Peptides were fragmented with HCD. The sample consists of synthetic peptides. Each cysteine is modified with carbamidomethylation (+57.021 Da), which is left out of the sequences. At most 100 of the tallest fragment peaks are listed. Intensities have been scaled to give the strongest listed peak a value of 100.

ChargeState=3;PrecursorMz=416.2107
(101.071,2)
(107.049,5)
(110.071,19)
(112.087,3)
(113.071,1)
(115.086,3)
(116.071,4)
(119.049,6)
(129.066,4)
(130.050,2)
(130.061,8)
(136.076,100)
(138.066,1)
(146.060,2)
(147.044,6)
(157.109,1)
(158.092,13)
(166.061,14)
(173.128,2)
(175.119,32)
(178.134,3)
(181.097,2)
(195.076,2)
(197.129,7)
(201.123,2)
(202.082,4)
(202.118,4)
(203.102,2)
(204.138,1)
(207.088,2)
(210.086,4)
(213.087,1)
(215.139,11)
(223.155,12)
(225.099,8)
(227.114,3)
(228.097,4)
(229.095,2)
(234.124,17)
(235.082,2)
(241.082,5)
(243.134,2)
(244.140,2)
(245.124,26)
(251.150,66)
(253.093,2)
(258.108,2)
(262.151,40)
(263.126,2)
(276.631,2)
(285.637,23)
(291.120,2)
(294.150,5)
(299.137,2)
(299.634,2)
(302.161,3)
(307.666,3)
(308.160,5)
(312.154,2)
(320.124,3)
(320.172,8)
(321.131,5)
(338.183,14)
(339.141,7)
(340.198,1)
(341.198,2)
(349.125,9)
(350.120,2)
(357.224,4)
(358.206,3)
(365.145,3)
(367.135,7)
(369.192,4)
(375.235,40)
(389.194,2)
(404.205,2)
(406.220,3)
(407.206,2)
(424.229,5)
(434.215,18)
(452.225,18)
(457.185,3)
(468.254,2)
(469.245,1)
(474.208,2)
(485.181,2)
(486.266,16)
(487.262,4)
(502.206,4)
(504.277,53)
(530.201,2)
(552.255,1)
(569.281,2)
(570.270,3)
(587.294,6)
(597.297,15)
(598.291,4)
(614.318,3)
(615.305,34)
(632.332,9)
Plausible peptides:
- LHSNYQEISR, 0.99
Mods: none | Theoretical neutral mass: 1245.6102 Da | Precursor mass error: +0.1 ppm | Share of listed intensity explained: 71% | Cleavages seen: 8 of 9 | Stretches of unproven order: L1-H2
Explained peaks:
175.119: y1
262.151: y2
375.235: y3
504.277: y4
632.332: y5
251.150: b2
338.183: b3
452.225: b4
157.109: y1-H2O
158.092: y1-NH3
244.140: y2-H2O
245.124: y2-NH3
357.224: y3-H2O
358.206: y3-NH3
486.266: y4-H2O
615.305: y5-NH3
307.666: y5-H2O(2+)
308.160: y5-NH3(2+)
389.194: y6-H2O(2+)
320.172: b3-H2O
434.215: b4-H2O
299.634: b5-NH3(2+)
223.155: a2
424.229: a4
173.128: IS-CO internal
201.123: IS internal
202.082: SN internal
207.088: HS-H2O internal
215.139: EI-CO internal
225.099: HS internal
243.134: EI internal
258.108: QE internal
321.131: HSN-H2O internal
339.141: HSN internal
365.145: SNY internal
502.206: HSNY internal
101.071: imm Q
110.071: imm H
112.087: imm R-NH3
136.076: imm Y